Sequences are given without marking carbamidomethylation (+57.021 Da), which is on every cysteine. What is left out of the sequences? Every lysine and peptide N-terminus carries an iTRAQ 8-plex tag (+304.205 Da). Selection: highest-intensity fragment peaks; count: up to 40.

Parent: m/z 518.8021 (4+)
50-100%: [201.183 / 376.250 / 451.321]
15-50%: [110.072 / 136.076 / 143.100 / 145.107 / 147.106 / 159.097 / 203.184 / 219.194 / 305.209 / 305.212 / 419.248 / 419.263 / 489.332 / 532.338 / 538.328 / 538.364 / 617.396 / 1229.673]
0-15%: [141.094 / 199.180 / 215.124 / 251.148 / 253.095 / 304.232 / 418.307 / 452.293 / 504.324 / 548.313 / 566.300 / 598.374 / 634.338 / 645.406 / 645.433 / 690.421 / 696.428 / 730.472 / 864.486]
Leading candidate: ALQLLLHDEHFK
Probability: 0.90
Modified residues: only the fixed ones | Theoretical neutral mass: 2071.2040 Da | Precursor mass error: -11.9 ppm | Explained intensity: 34% | Observed mass: 2071.179 Da
Ions assigned: 451.321 is y1+; 864.486 is y4+; 1229.673 is y7+; 376.250 is b1+; 489.332 is b2+; 617.396 is b3+; 730.472 is b4+; 110.072 is immonium H; 305.212 is whole tag

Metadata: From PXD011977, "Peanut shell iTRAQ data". The analysed material came from Arachis hypogaea. The protein sample was treated with trypsin for digestion. Data were collected on TripleTOF 5600.